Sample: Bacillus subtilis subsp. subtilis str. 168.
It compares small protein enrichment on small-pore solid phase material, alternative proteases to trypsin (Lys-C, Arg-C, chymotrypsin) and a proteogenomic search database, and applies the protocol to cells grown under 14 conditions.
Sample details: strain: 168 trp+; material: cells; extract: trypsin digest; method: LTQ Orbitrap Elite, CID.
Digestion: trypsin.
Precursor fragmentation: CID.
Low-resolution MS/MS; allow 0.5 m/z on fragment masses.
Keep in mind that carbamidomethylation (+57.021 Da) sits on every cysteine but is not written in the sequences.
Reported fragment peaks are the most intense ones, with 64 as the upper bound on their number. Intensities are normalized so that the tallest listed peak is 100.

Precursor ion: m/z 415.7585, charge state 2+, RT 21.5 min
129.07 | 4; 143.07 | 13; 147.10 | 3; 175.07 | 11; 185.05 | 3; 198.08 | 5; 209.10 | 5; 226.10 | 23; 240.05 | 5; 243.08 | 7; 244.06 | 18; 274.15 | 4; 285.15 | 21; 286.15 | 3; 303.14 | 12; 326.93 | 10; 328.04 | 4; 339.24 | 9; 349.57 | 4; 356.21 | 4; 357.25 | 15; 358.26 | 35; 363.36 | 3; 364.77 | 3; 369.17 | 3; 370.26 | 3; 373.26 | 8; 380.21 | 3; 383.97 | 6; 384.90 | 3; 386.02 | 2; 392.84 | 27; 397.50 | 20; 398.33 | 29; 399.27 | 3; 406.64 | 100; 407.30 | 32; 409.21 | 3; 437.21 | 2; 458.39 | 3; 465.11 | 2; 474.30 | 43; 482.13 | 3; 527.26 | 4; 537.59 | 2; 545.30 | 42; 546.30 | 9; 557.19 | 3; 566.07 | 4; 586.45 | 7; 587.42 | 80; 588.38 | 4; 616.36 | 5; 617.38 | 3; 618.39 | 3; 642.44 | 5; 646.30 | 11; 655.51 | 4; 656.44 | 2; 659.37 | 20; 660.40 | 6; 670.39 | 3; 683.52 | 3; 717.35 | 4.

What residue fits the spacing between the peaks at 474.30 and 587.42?
That is a gap of 113.12, so it matches leucine or isoleucine (L/I) (residue mass 113.08).

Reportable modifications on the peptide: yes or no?
No, there is none to report.

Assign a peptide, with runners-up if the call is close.
1. DKLTVVR, 0.99

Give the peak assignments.
175.07 is y1; 226.10 is b2-H2O; 244.06 is b2; 274.15 is y2; 285.15 is y5-H2O++; 339.24 is b3-H2O; 356.21 is y3-NH3; 357.25 is b3; 358.26 is y6++; 373.26 is y3; 406.64 is p-H2O++; 458.39 is b4; 474.30 is y4; 587.42 is y5; 588.38 is y5 iso1; 656.44 is b6

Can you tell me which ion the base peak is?
m/z 406.64: p-H2O++, the whole peptide after loss of water.